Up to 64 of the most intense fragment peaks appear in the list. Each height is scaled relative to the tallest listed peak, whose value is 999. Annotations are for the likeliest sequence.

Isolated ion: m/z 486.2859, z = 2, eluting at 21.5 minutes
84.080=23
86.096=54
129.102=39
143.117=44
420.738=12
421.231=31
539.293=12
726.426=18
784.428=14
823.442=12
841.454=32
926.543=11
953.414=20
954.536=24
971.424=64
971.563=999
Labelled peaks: K-NH3 immonium = 84.080 | L/I immonium = 86.096 | a2 = 143.117 | b9(2+) = 420.738 | b8 = 726.426 | y8-NH3 = 784.428 | b9-NH3 = 823.442 | precursor = 971.563
Peptide call: GLKKGGNANL
Match confidence: 60%
Other contenders: something unlisted 40%
Observed mass: 970.557 Da

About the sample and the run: organism=Homo sapiens. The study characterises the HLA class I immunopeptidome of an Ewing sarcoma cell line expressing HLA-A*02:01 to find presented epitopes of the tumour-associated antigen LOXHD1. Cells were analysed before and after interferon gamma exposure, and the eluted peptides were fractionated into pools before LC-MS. Sample details: run type: fraction series; strain: SK-N-MC expressing HLA-A*02:01; material: cells; health: Ewing sarcoma; treatment: untreated; extract: HLA class I peptides (bb7.2 immunoprecipitation); fraction: 10. No protease digestion was performed before the peptides were measured. Acquired on Orbitrap Fusion.